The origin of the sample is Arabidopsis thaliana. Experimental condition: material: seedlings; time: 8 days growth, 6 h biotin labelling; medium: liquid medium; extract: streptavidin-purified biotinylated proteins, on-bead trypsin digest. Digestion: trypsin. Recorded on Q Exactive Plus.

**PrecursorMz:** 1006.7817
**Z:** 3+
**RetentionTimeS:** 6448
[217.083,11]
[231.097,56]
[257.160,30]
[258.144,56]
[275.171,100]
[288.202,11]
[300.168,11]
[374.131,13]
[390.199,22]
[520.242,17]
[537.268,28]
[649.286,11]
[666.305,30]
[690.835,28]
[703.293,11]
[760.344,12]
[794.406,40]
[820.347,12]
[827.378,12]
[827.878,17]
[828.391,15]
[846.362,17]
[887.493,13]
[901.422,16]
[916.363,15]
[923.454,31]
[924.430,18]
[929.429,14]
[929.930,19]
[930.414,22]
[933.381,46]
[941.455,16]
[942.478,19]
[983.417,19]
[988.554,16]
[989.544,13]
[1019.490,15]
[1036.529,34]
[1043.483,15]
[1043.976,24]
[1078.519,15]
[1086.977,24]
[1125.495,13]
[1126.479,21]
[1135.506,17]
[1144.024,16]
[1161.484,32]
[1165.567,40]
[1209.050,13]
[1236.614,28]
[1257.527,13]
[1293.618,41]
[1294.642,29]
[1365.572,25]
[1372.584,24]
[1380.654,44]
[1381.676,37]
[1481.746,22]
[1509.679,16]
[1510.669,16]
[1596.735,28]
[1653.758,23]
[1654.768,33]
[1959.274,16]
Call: TESGNDKNSPMGFGSESGAELEKEFDQK
ID confidence: very high
Next best: nothing close
Modified residues: none
Formula: C125H192N34O51S
Calculated mass: 3017.3196 Da
Intensity explained: 73%
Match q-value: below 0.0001
Residues the ladder does not order: T1-E2, S3-K7, P10-M11, G12-F13, Q27-K28
Interpreted peaks: y2 at 275.171, b2 at 231.097, y2-NH3 at 258.144, b9 at 933.381, y12 at 1380.654, y11 at 1293.618, y6 at 794.406, y9 at 1165.567, y8 at 1036.529, y15 M+1 at 1654.768, b11 at 1161.484, y7 at 923.454, y2-H2O at 257.160, y5 at 666.305, y12++ at 690.835, y4 at 537.268, y14 at 1596.735, y10 at 1236.614, b13 at 1365.572, y20++ at 1086.977, y19++ M+1 at 1043.976, b26++ at 1372.584, y15 at 1653.758, y3 at 390.199, y17++ M+1 at 929.930, y4-NH3 at 520.242, y21-NH3++ at 1135.506, y15++ M+1 at 827.878, b8 at 846.362, y21++ at 1144.024, y13 at 1509.679, b9-NH3 at 916.363, y8-NH3 at 1019.490, y19++ at 1043.483, y17++ at 929.429, int. SGND at 374.131, y15++ at 827.378, b14-NH3++ at 703.293, int. ES at 217.083, y5-NH3 at 649.286